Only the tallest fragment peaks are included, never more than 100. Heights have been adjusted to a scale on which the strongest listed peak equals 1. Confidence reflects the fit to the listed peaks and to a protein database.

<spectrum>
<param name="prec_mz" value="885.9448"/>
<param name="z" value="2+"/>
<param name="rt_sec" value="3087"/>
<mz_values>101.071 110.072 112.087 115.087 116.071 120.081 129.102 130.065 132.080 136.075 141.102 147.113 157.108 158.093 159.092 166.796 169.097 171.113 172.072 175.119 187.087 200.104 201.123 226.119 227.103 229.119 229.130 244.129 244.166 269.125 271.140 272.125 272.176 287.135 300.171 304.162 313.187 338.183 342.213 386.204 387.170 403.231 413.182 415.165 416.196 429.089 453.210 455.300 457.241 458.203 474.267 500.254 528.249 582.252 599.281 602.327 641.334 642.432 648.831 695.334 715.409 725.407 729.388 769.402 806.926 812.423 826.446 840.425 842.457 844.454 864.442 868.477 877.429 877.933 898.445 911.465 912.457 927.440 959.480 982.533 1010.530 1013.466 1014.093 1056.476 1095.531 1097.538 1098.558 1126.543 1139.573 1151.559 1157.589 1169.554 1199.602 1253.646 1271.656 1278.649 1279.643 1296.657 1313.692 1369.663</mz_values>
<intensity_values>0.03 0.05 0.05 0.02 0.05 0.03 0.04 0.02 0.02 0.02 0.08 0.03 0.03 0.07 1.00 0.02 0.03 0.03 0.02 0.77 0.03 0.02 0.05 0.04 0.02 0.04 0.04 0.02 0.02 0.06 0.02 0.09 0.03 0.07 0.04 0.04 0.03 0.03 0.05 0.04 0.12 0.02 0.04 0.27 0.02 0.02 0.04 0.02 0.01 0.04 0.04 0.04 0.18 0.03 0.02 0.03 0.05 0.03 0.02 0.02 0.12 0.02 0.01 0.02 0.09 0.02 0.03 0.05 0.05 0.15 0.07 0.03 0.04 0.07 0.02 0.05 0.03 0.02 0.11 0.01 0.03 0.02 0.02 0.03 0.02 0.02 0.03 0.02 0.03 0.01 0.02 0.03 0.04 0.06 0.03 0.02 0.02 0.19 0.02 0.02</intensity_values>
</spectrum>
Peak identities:
imm Q: 101.071
imm R-NH3: 112.087
y1-H2O: 157.108
y1-NH3: 158.093
imm W: 159.092
internal-AV: 171.113
y1: 175.119
internal-QA: 200.104
internal-VE-CO: 201.123
internal-VE: 229.119
a2: 244.129
b2: 272.125
internal-IW-CO: 272.176
y2-NH3: 287.135
internal-IW: 300.171
y2: 304.162
internal-IQA: 313.187
y3-NH3: 386.204
y3: 403.231
y4-NH3: 457.241
b3: 458.203
y4: 474.267
internal-PTRDE: 599.281
y5: 602.327
y11-NH3++: 648.831
y6: 715.409
y13++: 806.926
y7-H2O: 826.446
y7: 844.454
p-NH3++: 877.429
p-NH3++ 13C: 877.933
b7: 927.440
y8: 959.480
b8: 1056.476
y9-NH3: 1098.558
b9-H2O: 1151.559
b9: 1169.554
y10-NH3: 1199.602
y11-NH3: 1296.657
y11: 1313.692
Putative IDs:
* [+43.0058]-DIWPTRDEIQAVER - 0.99
Mods: carbamylation on the N-terminus; Elemental formula: C76H119N23O26; Calculated monoisotopic mass: 1769.8697 Da; Precursor error: +3.0 ppm; Explained intensity: 62%; Protein match: Cytoplasmic aconitate hydratase (ACO1, P21399); Taxon: Homo sapiens; Stretches of unproven order: P4-R6

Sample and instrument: Taxonomy: Homo sapiens. Conditions of this sample: clinical group: histologically normal; time: adult; material: CD4+ T cells; extract: basic reversed-phase peptide fractionation; method: basic reversed-phase fractionation, LTQ Orbitrap Velos; fraction: 15. The enzyme used for digestion was trypsin. Fragmented using HCD.